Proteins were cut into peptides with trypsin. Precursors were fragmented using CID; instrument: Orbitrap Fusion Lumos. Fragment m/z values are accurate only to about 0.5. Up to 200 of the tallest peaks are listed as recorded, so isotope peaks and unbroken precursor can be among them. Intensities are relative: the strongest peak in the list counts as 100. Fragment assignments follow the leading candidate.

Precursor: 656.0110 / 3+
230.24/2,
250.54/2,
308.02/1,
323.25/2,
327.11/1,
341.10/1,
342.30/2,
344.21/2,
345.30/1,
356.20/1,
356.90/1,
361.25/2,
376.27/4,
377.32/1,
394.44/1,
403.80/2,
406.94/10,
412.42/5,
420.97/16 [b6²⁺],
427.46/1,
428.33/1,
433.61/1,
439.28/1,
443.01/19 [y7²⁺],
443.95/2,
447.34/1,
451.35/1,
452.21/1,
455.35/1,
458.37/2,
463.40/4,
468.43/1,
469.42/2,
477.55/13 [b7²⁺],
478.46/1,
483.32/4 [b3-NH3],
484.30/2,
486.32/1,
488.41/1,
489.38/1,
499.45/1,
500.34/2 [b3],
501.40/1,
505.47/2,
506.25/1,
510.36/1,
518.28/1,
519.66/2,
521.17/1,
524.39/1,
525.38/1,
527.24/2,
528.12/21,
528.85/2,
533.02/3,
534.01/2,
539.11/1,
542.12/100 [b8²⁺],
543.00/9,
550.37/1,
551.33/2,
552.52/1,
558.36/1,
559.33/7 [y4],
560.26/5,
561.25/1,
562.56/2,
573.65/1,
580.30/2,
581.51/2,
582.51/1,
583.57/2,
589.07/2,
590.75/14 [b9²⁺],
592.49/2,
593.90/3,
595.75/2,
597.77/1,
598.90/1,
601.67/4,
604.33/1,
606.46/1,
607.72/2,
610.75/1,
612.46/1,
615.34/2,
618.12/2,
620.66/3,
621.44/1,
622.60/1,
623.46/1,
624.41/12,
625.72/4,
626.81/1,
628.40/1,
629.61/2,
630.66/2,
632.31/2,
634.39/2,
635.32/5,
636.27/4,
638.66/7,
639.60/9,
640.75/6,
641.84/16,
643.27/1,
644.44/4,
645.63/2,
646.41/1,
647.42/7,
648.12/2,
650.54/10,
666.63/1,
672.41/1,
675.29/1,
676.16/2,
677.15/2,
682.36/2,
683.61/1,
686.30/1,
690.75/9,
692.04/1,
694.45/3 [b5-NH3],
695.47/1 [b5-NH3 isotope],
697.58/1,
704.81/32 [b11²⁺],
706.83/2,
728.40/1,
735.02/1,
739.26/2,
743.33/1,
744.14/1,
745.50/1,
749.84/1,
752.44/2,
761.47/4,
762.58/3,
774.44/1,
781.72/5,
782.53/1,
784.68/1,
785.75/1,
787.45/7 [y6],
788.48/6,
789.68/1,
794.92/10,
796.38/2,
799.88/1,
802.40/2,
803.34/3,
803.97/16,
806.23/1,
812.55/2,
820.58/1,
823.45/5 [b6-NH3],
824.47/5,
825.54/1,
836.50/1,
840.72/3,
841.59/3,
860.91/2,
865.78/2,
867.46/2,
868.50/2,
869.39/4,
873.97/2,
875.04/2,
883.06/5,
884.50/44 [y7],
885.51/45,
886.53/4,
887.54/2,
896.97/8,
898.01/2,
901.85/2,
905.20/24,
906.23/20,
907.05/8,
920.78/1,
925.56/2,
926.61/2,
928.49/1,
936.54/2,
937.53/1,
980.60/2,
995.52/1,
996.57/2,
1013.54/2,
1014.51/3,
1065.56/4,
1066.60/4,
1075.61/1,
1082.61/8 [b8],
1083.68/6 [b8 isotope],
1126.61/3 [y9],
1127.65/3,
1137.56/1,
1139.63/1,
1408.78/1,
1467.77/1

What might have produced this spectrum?
[TMT6plex]-GGRPNELEPPMPTWR, 99%

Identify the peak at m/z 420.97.
The peak at m/z 420.97 is b6²⁺: the first 6 residues (GGRPNE), charge 2+.

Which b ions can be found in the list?
b3, b6, b7, b8, b9 and b11.